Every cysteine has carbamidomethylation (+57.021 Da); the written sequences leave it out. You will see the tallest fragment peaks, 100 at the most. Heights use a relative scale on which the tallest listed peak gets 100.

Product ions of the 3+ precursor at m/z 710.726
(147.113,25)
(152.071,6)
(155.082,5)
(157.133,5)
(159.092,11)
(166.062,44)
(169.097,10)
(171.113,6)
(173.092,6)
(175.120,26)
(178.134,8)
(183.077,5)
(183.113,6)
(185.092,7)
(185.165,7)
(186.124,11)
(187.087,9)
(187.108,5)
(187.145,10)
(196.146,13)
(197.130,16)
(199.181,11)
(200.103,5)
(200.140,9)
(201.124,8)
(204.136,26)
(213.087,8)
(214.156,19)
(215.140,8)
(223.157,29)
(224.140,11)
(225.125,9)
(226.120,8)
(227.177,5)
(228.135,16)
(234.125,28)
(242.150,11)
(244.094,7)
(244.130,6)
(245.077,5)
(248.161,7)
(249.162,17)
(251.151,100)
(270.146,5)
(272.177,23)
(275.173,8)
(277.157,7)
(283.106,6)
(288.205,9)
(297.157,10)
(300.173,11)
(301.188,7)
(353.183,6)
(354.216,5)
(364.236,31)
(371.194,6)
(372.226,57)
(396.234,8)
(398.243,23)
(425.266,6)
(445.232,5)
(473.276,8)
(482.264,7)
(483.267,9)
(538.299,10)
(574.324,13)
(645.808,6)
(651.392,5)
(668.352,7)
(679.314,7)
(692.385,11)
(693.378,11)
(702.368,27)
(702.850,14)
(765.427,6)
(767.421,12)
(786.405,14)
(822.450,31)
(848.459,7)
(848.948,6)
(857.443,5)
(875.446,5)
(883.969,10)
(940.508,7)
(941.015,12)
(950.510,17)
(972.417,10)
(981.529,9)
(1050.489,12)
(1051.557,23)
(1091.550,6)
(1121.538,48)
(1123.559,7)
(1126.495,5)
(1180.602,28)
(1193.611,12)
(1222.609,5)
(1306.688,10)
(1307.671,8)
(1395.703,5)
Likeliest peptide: IHIAGFGPNRPIAPN[+0.9840]TTPAGK, near certain, 98%
Explained intensity: 33% | Precursor neutral mass: 2129.156 Da
Peak assignments: 147.113 = y1, 186.124 = y2-18, 187.108 = y2-17, 204.136 = y2, 223.157 = a2, 226.120 = internal-PAG, 228.135 = y5-18^2, 242.150 = internal-IAG, 251.151 = b2, 270.146 = internal-TPA, 275.173 = y3, 354.216 = y4-18, 364.236 = b3, 371.194 = internal-TTPA, 372.226 = y4, 473.276 = y5, 574.324 = y6, 786.405 = y8, 848.459 = y17^2, 857.443 = y9, 875.446 = y18-17^2, 883.969 = y18^2, 940.508 = y19^2, 941.015 = y19^2 13C

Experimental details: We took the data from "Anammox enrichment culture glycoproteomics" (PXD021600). Species listed for the study: Candidatus Kuenenia stuttgartensis and Candidatus Brocadia sapporoensis. Sample conditions: material: enrichment culture biomass. The protease here was trypsin. Mass spectrometer: Q Exactive. Fragmentation method: HCD.